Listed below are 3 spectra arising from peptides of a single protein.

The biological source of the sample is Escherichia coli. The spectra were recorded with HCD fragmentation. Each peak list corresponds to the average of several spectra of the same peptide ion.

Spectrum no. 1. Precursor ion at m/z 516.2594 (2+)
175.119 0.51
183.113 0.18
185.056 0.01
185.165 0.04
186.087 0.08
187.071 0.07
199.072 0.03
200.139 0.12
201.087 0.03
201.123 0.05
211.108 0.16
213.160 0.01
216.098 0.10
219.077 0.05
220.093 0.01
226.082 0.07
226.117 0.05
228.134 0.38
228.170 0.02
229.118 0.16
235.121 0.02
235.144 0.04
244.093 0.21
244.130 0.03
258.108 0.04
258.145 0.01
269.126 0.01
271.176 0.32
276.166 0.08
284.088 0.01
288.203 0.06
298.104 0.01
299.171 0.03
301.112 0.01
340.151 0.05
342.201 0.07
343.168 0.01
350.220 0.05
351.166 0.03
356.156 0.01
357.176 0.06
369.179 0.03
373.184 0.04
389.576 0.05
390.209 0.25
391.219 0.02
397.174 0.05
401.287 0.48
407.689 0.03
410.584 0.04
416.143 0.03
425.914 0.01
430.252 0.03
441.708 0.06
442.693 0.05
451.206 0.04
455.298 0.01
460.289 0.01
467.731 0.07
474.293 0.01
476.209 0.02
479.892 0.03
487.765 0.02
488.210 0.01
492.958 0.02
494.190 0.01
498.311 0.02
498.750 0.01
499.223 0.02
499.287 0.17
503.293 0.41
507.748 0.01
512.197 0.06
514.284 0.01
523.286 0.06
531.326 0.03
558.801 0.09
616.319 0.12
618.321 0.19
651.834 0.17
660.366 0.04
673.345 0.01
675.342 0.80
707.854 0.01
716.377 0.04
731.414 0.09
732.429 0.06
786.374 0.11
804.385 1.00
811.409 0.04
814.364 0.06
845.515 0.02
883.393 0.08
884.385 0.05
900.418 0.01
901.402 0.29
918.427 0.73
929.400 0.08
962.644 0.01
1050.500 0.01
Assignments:
mz,ion
175.12,y1 +R
276.17,y2 +T
390.21,y3 +N
503.29,y4 +I
618.32,y5 +D
675.34,y6 +G
804.39,y7 +E
918.43,y8 +N
228.13,b2 +IN
357.18,b3 +E
373.18,y3-NH3
786.37,y7-H2O
900.42,y8-H2O
901.40,y8-NH3
451.21,y8-NH3^2+
211.11,b2-NH3
340.15,b3-NH3
397.17,b4-NH3
512.20,b5-NH3
200.14,a2
507.75,prec-NH3^2+
187.07,internal EG
201.12,internal DI-CO
216.10,internal NT
226.08,internal NE-H2O
229.12,internal DI
244.09,internal NE
301.11,internal NEG
416.14,internal NEGD
391.22,y3 isotope
Sequence: INEGDINTR
Confidence: 99%

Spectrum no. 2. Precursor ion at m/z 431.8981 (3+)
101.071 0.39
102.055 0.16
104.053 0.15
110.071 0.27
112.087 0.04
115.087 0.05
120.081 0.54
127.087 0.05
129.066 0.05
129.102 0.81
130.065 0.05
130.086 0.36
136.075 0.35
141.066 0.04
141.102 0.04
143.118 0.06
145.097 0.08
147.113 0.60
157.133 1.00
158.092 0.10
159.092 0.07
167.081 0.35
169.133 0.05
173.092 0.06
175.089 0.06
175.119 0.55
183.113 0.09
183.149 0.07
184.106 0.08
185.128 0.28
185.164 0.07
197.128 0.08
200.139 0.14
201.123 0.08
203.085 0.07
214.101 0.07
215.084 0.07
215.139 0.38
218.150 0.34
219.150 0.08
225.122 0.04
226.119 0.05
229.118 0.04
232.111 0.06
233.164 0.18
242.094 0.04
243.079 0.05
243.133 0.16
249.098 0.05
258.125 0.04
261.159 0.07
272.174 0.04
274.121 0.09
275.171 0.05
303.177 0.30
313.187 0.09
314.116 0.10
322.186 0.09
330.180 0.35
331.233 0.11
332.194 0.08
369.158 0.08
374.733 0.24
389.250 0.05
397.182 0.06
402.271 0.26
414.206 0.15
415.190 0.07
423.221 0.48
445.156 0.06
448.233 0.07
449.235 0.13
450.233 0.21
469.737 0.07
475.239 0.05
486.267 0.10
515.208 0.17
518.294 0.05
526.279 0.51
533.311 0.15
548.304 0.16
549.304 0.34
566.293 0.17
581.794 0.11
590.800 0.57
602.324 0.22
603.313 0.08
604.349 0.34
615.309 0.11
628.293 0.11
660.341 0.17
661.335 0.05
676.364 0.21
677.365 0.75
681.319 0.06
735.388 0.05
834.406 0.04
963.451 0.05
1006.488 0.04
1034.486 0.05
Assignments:
mz,ion
147.11,y1 +K
218.15,y2 +A
275.17,y3 +G
332.19,y4 +G
566.29,y6 +SF
681.32,y7 +N[Deamidated]
469.74,y9^2+ +TR
526.28,y10^2+ +L
590.80,y11^2+ +E
243.13,b2 +IE
129.10,y1-H2O
130.09,y1-NH3
200.14,y2-H2O
201.12,y2-NH3
581.79,y11-H2O^2+
225.12,b2-H2O
215.14,a2
486.27,internal LTRN[Deamidated]
102.06,imm E
112.09,imm R-NH3
120.08,imm F
219.15,y2 isotope
Sequence: IELTRN[Deamidated]SFGGAK
Confidence: 99%

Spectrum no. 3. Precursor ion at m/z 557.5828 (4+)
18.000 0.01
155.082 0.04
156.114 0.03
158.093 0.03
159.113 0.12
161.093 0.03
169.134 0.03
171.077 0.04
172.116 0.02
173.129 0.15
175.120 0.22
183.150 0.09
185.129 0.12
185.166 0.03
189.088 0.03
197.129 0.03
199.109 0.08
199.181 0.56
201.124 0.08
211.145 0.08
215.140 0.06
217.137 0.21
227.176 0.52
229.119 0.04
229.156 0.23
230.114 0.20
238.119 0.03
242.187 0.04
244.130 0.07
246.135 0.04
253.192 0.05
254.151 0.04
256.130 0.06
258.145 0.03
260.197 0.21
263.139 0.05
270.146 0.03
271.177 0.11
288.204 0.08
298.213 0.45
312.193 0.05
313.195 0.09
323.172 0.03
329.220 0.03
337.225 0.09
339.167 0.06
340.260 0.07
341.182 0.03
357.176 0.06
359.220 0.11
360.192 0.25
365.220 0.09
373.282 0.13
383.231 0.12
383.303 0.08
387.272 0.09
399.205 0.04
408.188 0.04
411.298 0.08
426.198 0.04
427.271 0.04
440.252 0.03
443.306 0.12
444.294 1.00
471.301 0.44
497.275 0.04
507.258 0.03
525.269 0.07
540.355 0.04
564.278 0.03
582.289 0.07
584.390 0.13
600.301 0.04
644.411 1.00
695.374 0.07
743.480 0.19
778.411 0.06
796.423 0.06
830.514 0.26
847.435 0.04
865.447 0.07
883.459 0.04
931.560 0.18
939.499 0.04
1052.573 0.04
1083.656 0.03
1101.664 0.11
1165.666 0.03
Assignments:
mz,ion
175.12,y1 +R
288.20,y2 +I
387.27,y3 +V
444.29,y4 +G
644.41,y6 +SL
743.48,y7 +V
830.51,y8 +S
931.56,y9 +T
1101.66,y11 +GL
227.18,b2 +II
471.30,b4 +ML
584.39,b5 +I
158.09,y1-NH3
271.18,y2-NH3
427.27,y4-NH3
540.36,y5-NH3
1083.66,y11-H2O
1165.67,b12-H2O
199.18,a2
443.31,a4
161.09,internal TS-CO
171.08,internal TS-H2O
173.13,internal SL-CO
183.15,internal IP-CO
189.09,internal TS
197.13,internal LT-H2O
199.11,internal PT
201.12,internal SL
211.15,internal IP
215.14,internal LT
238.12,internal PTG-H2O
244.13,internal SVG
256.13,internal PTG
258.15,internal SLG
312.19,internal IPT
357.18,internal PTGT
Sequence: IIMLIPTGTSVGLTSVSLGVIR
Confidence: 99%

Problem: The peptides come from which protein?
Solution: Phosphate acetyltransferase (pta, P0A9M8).

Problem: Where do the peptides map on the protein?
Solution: IIMLIPTGTSVGLTSVSLGVIR (4-25), IELTRNSFGGAK (152-163), INEGDINTR (244-252).

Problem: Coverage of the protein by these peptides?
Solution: 43 out of 714 residues (6%).